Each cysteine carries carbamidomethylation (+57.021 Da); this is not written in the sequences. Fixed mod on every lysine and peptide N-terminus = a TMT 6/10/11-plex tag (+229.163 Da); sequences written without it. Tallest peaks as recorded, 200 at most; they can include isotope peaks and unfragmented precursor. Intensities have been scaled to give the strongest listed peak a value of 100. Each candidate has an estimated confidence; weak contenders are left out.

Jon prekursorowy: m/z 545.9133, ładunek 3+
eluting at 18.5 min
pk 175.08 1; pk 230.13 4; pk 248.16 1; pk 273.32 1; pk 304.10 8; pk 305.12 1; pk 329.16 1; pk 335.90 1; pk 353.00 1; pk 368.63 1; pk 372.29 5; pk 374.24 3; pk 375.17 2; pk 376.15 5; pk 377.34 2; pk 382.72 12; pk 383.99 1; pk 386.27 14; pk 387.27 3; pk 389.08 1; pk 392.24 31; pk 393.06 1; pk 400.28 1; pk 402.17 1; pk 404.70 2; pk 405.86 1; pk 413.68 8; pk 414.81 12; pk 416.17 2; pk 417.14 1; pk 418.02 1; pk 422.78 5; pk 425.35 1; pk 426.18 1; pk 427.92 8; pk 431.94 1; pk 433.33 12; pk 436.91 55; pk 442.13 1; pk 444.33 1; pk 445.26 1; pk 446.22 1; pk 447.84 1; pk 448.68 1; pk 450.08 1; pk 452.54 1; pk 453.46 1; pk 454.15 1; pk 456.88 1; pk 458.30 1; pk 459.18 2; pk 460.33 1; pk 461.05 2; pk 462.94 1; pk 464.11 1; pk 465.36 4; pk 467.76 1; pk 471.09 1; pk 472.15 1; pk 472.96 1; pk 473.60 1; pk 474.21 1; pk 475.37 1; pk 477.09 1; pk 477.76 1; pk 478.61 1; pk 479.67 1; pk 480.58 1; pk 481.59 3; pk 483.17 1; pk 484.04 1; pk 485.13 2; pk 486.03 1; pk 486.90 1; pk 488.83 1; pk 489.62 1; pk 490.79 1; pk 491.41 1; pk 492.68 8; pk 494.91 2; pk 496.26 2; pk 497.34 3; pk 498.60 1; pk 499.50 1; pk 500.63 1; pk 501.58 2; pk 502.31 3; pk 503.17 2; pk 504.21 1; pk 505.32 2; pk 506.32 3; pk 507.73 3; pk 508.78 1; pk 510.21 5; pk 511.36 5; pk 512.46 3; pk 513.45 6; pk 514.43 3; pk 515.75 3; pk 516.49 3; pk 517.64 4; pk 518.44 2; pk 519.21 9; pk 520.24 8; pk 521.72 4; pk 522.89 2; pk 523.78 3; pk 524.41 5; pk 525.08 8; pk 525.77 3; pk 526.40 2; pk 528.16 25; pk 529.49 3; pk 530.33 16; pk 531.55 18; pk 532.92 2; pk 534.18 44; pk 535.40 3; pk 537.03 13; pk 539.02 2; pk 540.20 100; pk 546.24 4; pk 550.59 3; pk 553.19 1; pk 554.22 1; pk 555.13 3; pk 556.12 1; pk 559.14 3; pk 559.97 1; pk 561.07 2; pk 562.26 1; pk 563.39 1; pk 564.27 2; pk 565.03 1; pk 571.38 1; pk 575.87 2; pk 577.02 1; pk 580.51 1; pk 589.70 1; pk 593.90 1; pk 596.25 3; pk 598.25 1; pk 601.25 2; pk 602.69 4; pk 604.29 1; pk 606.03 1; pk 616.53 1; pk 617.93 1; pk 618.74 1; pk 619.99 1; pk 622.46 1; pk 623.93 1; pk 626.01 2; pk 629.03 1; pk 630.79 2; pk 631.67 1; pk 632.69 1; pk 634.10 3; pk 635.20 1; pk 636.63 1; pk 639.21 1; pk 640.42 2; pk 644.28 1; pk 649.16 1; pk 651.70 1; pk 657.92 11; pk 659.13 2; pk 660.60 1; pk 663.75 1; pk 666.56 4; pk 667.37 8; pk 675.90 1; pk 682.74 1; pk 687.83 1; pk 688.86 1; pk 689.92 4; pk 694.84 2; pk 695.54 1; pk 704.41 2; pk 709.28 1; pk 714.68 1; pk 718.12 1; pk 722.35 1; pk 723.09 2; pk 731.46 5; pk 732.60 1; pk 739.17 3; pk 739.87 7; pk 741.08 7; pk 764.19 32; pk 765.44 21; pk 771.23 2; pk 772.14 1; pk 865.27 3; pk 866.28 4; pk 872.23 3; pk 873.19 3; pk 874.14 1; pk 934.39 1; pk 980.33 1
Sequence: CEDHTPAYEER
Reliability: high
Modifications: only the fixed ones; Elemental formula: C65[13C]4H103N18[15N]O25S; Theoretical neutral mass: 1634.7198 Da; Backbone bonds with an ion: 7 of 10
Peak identities: [(304.10, "y2"), (382.72, "y6++"), (386.27, "b4++"), (427.92, "b5-H2O++"), (433.33, "y3 or y7++"), (436.91, "b5++"), (492.68, "y8-H2O++"), (519.21, "b2"), (540.20, "p-H2O+++"), (596.25, "y4"), (634.10, "b3"), (635.20, "b3 M+1"), (657.92, "b9-H2O++"), (667.37, "y5"), (764.19, "y6"), (771.23, "b4"), (772.14, "b4 M+1"), (865.27, "y7"), (872.23, "b5")]

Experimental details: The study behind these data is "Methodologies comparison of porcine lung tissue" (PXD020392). Taxonomy: Sus scrofa domesticus. Experimental condition: material: lung tissue; tmt mix: control and hydrogen sulfide inhalation lung samples; fraction: fraction 4. The protease used was trypsin. Fragment spectra were generated by CID and measured on Orbitrap Fusion Lumos. Fragment m/z values are accurate only to about 0.5.